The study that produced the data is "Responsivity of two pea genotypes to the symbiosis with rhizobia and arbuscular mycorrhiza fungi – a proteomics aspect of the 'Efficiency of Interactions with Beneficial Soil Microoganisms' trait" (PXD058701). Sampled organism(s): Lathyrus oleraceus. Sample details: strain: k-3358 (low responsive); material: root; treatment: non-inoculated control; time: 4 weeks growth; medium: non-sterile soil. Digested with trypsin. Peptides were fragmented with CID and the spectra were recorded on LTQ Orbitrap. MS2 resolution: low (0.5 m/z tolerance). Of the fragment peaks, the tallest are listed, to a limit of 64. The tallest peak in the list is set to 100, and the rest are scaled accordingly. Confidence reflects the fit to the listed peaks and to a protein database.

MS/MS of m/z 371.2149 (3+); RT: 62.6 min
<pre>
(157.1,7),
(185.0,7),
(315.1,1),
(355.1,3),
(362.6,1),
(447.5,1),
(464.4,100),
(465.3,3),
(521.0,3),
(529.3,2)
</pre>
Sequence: ALGMPLERPK, 0.90
Modified residues: none | Chemical formula: C49H86N14O13S | Calculated monoisotopic mass: 1110.6219 Da | Precursor mass error: +0.8 ppm | Intensity explained: 95% | Cleavages seen: 3 of 9 | Protein match: Citrate synthase (KIW84_013593, A0A9D5GYC5) | Protein positions: 448-457
Annotation:
m/z 157.1: a2
m/z 185.0: b2
m/z 355.1: b4-H2O
m/z 464.4: y8²⁺
m/z 521.0: y9²⁺
m/z 529.3: y4